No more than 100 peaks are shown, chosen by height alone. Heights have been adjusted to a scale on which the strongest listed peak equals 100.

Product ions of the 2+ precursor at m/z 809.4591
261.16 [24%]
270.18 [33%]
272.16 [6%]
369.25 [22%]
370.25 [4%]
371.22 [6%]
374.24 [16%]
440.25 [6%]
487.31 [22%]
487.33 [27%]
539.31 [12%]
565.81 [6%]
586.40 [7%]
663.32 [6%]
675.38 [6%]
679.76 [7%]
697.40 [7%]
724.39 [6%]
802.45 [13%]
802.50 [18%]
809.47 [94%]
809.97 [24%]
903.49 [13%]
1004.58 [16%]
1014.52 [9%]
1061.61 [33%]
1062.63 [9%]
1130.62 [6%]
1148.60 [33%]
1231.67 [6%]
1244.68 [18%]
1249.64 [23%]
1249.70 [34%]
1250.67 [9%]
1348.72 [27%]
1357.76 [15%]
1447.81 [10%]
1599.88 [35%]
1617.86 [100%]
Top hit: AVVVTSGTTSEVLLNK
Estimated confidence: 0.99
Elemental formula: C70H124N18O25
Matched intensity: 45%
Bonds covered: 12 of 15
Source protein: Glutamate/aspartate import solute-binding protein (gltI, P37902)
Location: 155-170
Residues the ladder does not order: A1-V2, N15-K16
Marked peaks:
* 261.16 = y2+
* 270.18 = b3+
* 369.25 = b4+
* 374.24 = y3+
* 487.33 = y4+
* 539.31 = b6-H2O+
* 565.81 = y11-H2O++
* 586.40 = y5+
* 802.45 = y7+
* 903.49 = b10+
* 1004.58 = y9+
* 1014.52 = b11-H2O+
* 1061.61 = y10+
* 1130.62 = y11-H2O+
* 1148.60 = y11+
* 1231.67 = y12-H2O+
* 1244.68 = b13+
* 1348.72 = y13+
* 1357.76 = b14+
* 1447.81 = y14+

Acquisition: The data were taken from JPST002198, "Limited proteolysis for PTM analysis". A mycobacterial DNA-binding protein with a long lysine-rich intrinsically disordered region was analysed for post-translational modifications by limited trypsin proteolysis. The native mycobacterial protein was compared with a recombinant version expressed in E. coli, which lacked the lysine methylation. For digestion, trypsin was used. The experiment used TripleTOF 5600 as its mass spectrometer.